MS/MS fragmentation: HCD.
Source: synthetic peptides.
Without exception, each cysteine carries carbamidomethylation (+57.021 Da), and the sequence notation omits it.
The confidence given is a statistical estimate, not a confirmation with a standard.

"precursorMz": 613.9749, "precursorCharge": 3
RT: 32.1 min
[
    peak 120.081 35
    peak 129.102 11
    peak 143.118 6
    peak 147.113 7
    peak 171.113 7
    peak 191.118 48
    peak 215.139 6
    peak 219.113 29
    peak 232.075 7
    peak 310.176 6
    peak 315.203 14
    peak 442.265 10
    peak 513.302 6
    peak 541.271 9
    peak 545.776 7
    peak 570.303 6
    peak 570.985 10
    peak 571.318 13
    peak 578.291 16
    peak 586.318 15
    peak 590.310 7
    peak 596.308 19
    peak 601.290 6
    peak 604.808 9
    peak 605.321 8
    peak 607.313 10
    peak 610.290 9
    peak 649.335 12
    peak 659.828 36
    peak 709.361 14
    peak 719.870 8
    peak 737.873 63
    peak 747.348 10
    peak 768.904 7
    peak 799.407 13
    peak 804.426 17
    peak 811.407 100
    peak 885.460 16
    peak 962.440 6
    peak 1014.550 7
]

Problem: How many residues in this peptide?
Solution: Number of residues: 17.

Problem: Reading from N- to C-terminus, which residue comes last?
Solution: Lysine, symbol K.

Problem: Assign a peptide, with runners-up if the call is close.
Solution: AFFGVVEKEDSQSTPAK
Match confidence: near certain, 99%

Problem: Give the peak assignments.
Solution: 147.113 (y1); 315.203 (y3); 962.440 (y9); 545.776 (y10 2+); 610.290 (y11 2+); 659.828 (y12 2+); 709.361 (y13 2+); 737.873 (y14 2+); 811.407 (y15 2+); 541.271 (y15 3+); 219.113 (b2); 129.102 (y1-H2O); 601.290 (y11-H2O 2+); 191.118 (a2); 120.081 (F immonium)